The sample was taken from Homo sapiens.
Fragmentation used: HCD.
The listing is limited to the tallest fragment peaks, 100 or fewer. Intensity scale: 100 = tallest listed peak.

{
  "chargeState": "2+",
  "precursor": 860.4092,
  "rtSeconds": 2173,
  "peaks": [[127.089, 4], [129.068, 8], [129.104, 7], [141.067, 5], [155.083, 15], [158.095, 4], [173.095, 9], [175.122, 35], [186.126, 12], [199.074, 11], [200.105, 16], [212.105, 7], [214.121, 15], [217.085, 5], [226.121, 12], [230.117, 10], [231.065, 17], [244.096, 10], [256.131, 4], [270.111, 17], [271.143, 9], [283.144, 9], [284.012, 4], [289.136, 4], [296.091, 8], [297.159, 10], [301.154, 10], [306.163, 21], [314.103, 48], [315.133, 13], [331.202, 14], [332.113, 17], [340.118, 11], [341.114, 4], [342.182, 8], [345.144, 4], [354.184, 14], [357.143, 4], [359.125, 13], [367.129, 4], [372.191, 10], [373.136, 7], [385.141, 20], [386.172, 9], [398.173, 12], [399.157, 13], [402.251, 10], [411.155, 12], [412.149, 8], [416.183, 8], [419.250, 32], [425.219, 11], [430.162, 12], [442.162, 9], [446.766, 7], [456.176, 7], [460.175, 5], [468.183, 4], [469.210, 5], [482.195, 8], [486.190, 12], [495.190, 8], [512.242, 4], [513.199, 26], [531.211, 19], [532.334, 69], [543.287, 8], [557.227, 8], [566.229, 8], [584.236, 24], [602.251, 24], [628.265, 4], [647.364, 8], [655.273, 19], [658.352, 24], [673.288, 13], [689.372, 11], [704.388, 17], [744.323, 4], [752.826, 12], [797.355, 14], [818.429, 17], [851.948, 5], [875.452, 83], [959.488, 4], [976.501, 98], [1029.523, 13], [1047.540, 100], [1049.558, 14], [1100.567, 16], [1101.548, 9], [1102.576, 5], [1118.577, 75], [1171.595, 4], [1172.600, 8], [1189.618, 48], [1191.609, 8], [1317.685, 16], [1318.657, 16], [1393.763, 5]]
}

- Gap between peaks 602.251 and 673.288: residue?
  The residue matching the gap of 71.037 is alanine (A), residue mass 71.037.

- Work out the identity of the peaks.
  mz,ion
175.122,y1
306.163,y2
419.250,y3
532.334,y4
647.364,y5
704.388,y6
818.429,y7
875.452,y8
976.501,y9
1047.540,y10
1118.577,y11
1189.618,y12
1317.685,y14
231.065,b2
332.113,b3
460.175,b5
531.211,b6
602.251,b7
673.288,b8
744.323,b9
158.095,y1-NH3
289.136,y2-NH3
1029.523,y10-H2O
1100.567,y11-H2O
1101.548,y11-NH3
1171.595,y12-H2O
314.103,b3-H2O
385.141,b4-H2O
442.162,b5-H2O
513.199,b6-H2O
584.236,b7-H2O
655.273,b8-H2O
129.068,int AG
155.083,int TA-H2O
173.095,int TA
199.074,int DT-H2O
200.105,int AGA
212.105,int TAG-H2O
214.121,int AAA
217.085,int DT
230.117,int TAG
271.143,int AGAA
301.154,int TAGA
345.144,int DTAG

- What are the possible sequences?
  DDTAGAAAATGNGDILMR (prob. 0.99)

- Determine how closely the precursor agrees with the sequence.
  Calculated m/z 860.4020 implies an error of +8.4 ppm.

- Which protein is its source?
  N(4)-(beta-N-acetylglucosaminyl)-L-asparaginase (AGA, P20933), residues 248 to 265.